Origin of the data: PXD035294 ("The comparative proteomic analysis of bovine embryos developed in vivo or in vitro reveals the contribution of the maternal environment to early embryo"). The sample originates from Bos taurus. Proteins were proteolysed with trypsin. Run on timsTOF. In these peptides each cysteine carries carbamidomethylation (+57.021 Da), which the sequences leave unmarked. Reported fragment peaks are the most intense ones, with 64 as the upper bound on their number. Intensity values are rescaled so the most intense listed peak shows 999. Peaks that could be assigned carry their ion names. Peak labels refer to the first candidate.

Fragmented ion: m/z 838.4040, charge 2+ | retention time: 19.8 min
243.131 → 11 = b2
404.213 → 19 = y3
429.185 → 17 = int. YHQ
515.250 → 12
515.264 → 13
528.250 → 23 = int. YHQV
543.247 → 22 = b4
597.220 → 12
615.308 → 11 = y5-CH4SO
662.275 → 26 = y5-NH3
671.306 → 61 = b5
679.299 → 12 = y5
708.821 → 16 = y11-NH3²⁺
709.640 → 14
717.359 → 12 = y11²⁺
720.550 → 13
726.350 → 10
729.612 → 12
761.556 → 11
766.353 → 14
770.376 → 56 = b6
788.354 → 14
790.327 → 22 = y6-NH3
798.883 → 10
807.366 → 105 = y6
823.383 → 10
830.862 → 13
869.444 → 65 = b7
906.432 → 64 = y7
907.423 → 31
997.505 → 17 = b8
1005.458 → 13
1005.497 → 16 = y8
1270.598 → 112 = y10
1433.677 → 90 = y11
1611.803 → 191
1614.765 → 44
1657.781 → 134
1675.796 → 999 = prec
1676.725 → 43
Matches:
  LEYHQVVQQM(+15.99)EQK (confidence 99%)
Precursor error: -6.0 ppm; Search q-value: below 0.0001; Source protein: Nucleobindin 2 (NUCB2, F6Q8A8); Protein's organism: Bos taurus; Observed mass: 1674.793 Da; Stretches of unproven order: L1-E2, Q9-M10, E11-K13